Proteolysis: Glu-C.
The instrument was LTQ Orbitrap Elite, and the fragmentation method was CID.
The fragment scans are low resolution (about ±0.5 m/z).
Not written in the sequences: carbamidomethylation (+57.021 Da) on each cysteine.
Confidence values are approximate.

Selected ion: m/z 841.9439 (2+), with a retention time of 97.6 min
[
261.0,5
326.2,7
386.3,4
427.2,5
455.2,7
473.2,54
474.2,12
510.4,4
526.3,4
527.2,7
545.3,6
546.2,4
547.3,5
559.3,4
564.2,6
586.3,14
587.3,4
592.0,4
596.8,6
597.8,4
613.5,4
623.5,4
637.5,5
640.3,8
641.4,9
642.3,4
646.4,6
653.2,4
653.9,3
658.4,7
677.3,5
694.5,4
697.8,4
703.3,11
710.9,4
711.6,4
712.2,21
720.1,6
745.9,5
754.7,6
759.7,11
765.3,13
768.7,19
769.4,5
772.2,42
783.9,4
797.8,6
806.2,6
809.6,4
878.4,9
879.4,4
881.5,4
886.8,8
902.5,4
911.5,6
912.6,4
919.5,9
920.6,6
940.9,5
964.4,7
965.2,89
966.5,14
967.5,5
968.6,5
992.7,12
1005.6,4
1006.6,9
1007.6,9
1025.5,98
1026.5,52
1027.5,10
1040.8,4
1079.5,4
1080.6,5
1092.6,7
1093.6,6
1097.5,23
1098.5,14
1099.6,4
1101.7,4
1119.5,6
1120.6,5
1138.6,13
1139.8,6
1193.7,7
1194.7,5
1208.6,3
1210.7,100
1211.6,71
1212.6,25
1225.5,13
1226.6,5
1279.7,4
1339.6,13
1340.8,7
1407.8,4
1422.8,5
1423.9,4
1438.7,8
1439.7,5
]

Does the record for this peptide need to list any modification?
No, none.

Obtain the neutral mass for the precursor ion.
Multiplying (m/z − 1.00728) by 2 gives a neutral mass of 1681.873 Da.

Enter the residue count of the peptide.
15 residues in total.

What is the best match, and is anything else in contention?
* IMVNSLPRGELPDLE, 99%

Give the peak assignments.
261.0 = y2+; 473.2 = y4+; 586.3 = y5+; 772.2 = y7+; 1025.5 = y9+; 1138.6 = y10+; 1225.5 = y11+; 1339.6 = y12+; 1438.7 = y13+; 545.3 = b5+; 658.4 = b6+; 911.5 = b8+; 968.6 = b9+; 1097.5 = b10+; 1210.7 = b11+; 1422.8 = b13+; 455.2 = y4-H2O+; 1208.6 = y11-NH3+; 326.2 = b3-H2O+; 527.2 = b5-H2O+; 640.3 = b6-H2O+; 641.4 = b6-NH3+; 1079.5 = b10-H2O+; 1080.6 = b10-NH3+; 1193.7 = b11-NH3+; 1279.7 = a12+; 474.2 = y4+ isotope; 587.3 = y5+ isotope; 642.3 = b6-NH3+ isotope; 912.6 = b8+ isotope; 1026.5 = y9+ isotope; 1098.5 = b10+ isotope; 1194.7 = b11-NH3+ isotope; 1211.6 = b11+ isotope; 1226.6 = y11+ isotope; 1340.8 = y12+ isotope; 1423.9 = b13+ isotope; 1439.7 = y13+ isotope

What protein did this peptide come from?
Probable lysophospholipase 2 (plb2, Q9UTH5), residues 59 to 73.